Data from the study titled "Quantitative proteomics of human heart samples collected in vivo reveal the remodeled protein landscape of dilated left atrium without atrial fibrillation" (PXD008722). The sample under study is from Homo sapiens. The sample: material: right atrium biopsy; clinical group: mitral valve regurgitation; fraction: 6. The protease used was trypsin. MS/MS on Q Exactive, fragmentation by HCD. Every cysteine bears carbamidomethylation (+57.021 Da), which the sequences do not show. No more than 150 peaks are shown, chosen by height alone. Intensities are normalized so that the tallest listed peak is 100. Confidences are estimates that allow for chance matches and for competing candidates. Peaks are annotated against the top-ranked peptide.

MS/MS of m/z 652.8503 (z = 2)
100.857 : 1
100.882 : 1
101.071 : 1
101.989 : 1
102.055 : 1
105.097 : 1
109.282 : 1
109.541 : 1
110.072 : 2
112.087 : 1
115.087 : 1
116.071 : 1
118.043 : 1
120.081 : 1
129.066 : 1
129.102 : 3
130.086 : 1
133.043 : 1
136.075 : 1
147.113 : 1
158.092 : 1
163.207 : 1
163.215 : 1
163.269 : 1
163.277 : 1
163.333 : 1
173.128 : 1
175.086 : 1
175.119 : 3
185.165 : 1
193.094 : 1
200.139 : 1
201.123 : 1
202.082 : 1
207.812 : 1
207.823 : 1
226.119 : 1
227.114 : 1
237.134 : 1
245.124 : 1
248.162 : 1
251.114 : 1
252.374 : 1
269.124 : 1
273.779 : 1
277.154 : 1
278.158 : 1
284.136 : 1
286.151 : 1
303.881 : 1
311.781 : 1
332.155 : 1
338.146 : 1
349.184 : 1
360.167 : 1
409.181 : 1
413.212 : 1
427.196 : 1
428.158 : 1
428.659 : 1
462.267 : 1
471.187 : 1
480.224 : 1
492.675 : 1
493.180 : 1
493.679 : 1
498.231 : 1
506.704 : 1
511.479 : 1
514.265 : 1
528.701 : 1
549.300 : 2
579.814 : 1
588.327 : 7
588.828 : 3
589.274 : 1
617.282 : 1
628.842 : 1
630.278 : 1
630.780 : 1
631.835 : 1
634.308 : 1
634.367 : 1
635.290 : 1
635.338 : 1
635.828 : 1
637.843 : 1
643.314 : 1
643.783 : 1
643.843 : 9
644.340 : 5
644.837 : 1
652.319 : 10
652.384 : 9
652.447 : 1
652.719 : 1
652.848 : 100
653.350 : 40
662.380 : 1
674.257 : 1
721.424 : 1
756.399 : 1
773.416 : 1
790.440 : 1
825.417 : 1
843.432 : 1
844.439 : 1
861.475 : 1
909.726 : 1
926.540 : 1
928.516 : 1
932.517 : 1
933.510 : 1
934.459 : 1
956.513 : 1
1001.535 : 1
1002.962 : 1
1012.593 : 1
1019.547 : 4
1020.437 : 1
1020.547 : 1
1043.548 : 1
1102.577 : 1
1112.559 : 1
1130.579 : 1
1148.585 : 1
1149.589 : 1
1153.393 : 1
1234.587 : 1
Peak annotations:
101.071  imm(Q)
102.055  a1
112.087  imm(R-NH3)
158.092  y1-NH3
173.128  int LS-CO
175.119  y1
201.123  int LS
245.124  y2-NH3
269.124  b2-NH3
286.151  b2
332.155  y3-NH3
349.184  y3
413.212  b8-H2O^2
427.196  b4-NH3
462.267  y4
498.231  b5-NH3
549.300  y5
579.814  y11-NH3^2
588.327  y11^2
588.828  y11^2 iso1
643.314  b6
643.843  prec-H2O^2
644.340  prec-H2O^2 iso1
644.837  prec-H2O^2 iso2
652.848  prec^2
653.350  prec^2 iso1
662.380  y6
756.399  b7
773.416  y7-NH3
790.440  y7
825.417  b8-H2O
843.432  b8
844.439  b8 iso1
861.475  y8
928.516  a9
932.517  y9
956.513  b9
1001.535  y10-H2O
1019.547  y10
1020.547  y10 iso1
1043.548  b10
1102.577  a11
1112.559  b11-H2O
1130.579  b11
Call: ERSAAQLSLSSR (99%)
Modified residues: none; Calculated mass: 1303.6844 Da; Precursor error: +1.2 ppm; Explained intensity: 79%; Bonds covered: 11 of 11; From protein: Prostaglandin E synthase 2 (PTGES2, Q9H7Z7); Position in protein: 88-99; Cleavage: one end was not made by the enzyme; Residues whose order the peaks leave open: none